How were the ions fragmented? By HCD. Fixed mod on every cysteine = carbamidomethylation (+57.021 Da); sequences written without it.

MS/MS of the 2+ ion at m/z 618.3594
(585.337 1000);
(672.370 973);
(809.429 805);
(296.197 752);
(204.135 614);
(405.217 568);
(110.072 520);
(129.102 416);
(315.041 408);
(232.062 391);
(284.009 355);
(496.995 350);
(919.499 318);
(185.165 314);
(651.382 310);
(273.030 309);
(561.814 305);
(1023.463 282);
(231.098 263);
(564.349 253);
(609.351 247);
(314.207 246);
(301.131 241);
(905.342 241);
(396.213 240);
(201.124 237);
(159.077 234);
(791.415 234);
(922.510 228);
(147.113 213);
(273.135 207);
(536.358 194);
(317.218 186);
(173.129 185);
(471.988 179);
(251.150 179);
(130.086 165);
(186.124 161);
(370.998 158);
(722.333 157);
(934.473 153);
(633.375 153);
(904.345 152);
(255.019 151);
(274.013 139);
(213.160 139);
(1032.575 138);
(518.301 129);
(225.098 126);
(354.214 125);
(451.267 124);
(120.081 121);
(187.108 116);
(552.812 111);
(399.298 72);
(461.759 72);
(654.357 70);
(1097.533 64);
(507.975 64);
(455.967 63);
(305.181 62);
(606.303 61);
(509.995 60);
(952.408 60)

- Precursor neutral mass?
  1234.704 Da, from (m/z − 1.00728) × 2.

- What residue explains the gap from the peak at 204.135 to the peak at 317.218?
  The two peaks differ by 113.083; this matches leucine or isoleucine (L/I), residue mass 113.084.

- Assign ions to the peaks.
    147.113 y1
  204.135 y2
  317.218 y3
  585.337 y6
  672.370 y7
  809.429 y8
  405.217 y8²⁺
  922.510 y9
  461.759 y9²⁺
  518.301 y10²⁺
  561.814 y11²⁺
  201.124 b2
  314.207 b3
  564.349 b5
  651.382 b6
  919.499 b9
  1032.575 b10
  129.102 y1-H2O
  130.086 y1-NH3
  186.124 y2-H2O
  187.108 y2-NH3
  654.357 y7-H2O
  791.415 y8-H2O
  396.213 y8-H2O²⁺
  552.812 y11-H2O²⁺
  296.197 b3-H2O
  633.375 b6-H2O
  173.129 a2
  536.358 a5
  609.351 precursor-H2O²⁺
  225.098 HS internal
  251.150 LH internal
  451.267 SLLH internal
  110.072 imm. H

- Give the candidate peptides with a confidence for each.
    ISLLHSPGNIGK: 99%

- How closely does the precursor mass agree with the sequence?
  The error is +0.7 ppm relative to the theoretical m/z of 618.3590.

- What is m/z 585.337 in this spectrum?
  At m/z 585.337: y6, corresponding to the last 6 residues (PGNIGK), charge 1+.